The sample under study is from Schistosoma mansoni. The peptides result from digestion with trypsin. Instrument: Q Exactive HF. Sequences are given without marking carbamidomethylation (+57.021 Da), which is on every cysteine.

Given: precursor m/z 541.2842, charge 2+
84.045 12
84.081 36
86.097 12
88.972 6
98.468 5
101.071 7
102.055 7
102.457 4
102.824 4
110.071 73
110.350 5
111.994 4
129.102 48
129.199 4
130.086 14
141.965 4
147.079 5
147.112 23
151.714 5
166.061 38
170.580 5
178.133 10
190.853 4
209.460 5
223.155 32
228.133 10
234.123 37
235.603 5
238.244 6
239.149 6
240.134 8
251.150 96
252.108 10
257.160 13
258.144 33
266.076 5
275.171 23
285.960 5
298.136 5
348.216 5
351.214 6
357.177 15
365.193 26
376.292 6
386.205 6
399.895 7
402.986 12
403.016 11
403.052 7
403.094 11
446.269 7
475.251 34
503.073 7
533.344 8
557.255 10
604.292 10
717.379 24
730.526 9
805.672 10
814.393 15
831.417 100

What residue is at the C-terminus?
It is lysine (K).

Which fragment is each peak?
147.112 -> y1 +K | 275.171 -> y2 +Q | 475.251 -> y4 +AE | 604.292 -> y5 +E | 717.379 -> y6 +L | 831.417 -> y7 +N | 251.150 -> b2 +LH | 365.193 -> b3 +N | 129.102 -> y1-H2O | 130.086 -> y1-NH3 | 257.160 -> y2-H2O | 258.144 -> y2-NH3 | 386.205 -> y3-H2O | 814.393 -> y7-NH3 | 223.155 -> a2 | 228.133 -> internal-NL | 252.108 -> internal-HN | 357.177 -> internal-NLE | 84.045 -> E-H2O immonium | 84.081 -> K-NH3 immonium | 86.097 -> L/I immonium | 101.071 -> Q immonium | 102.055 -> E immonium | 110.071 -> H immonium

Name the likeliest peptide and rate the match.
LHNLEAEQK 99%